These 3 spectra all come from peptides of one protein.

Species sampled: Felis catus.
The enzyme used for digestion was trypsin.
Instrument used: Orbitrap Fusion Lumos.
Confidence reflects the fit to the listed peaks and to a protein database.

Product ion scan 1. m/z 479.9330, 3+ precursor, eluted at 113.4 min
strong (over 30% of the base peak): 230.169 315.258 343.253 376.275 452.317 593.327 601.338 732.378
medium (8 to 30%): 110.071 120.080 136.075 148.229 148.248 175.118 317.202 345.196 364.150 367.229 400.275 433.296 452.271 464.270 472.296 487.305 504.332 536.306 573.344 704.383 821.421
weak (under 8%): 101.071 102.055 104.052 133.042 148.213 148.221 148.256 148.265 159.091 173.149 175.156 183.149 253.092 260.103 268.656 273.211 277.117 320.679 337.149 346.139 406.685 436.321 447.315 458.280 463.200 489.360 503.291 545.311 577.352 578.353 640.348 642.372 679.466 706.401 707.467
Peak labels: y1 (376.275); y2 (536.306); y2²⁺ (268.656); y3 (593.327); b1 (343.253); b2 (472.296); b3 (601.338); b4 (732.378); y4-NH3²⁺ (345.196); a1 (315.258); a3 (573.344); a4 (704.383); imm. E (102.055); imm. M (104.052); imm. C(cam) (133.042); cleaved tag (230.169)
Potential peptides:
#1 (+229.16)-LEEMLGC(+57.02)K(+229.16): 0.99

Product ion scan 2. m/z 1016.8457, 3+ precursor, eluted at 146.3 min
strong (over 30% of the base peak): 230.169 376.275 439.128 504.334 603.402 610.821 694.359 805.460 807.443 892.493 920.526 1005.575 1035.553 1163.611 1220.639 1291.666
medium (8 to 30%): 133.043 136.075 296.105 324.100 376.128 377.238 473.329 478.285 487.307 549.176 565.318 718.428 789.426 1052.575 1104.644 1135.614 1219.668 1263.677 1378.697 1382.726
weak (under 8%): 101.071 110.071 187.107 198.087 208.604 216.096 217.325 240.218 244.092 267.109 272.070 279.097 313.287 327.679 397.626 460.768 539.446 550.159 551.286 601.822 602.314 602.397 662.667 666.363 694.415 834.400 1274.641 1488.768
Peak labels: y1 (376.275); y2 (504.334); y3 (603.402); y4 (718.428); y5 (805.460); y6 (892.493); y7 (1005.575); y8 (1104.644); y9 (1219.668); y10 (1382.726); b1 (377.238); b2 (478.285); b3 (565.318); b4 (694.359); b5 (807.443); b6 (920.526); b7 (1035.553); b8 (1163.611); b9 (1220.639); b10 (1291.666); b11 (1378.697); y2-NH3 (487.307); y9-NH3²⁺ (601.822); b5-H2O (789.426); b10-NH3 (1274.641); a4 (666.363); a8 (1135.614); a10 (1263.677); int(SQ-H2O) (198.087); int(SQ) (216.096); int(DQ) (244.092); int(YD) (279.097); int(C(+57.02)Y-CO) (296.105); int(C(+57.02)Y) (324.100); int(SQC(+57.02)) (376.128); int(C(+57.02)YD) (439.128); imm. Q (101.071); imm. C(cam) (133.043); imm. Y (136.075); cleaved tag (230.169)
Potential peptides:
#1 (+229.16)-FTSELLDQGASQC(+57.02)YDVLSSDVQK(+229.16): 0.99

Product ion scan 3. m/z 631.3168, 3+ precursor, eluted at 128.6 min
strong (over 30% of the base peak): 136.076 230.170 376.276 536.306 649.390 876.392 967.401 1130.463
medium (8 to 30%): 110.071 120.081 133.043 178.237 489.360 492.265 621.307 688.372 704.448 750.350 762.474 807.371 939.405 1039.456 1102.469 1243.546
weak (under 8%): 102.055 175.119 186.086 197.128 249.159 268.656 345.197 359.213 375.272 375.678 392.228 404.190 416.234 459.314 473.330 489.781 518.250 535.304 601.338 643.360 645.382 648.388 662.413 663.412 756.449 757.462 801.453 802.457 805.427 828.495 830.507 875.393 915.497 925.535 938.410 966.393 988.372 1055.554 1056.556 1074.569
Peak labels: y1 (376.276); y2 (536.306); y2²⁺ (268.656); y3 (649.390); y4 (762.474); y5 (925.535); b1 (345.197); b2 (492.265); b3 (621.307); b4 (750.350); b5 (807.371); b6 (967.401); b7 (1130.463); b8 (1243.546); a6 (939.405); a7 (1102.469); imm. E (102.055); imm. F (120.081); imm. C(cam) (133.043); imm. Y (136.076); cleaved tag (230.170)
Potential peptides:
#1 (+229.16)-DFEEGC(+57.02)YLLC(+57.02)K(+229.16): 0.99

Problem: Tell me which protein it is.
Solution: Dihydroxyacetone phosphate acyltransferase (GNPAT, A0ABI7XL19).

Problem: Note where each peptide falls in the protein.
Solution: DFEEGCYLLCK (535-545), FTSELLDQGASQCYDVLSSDVQK (607-629), LEEMLGCK (662-669).

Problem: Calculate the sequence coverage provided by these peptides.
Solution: The sequence coverage is 42 of 680 residues, equal to 6%.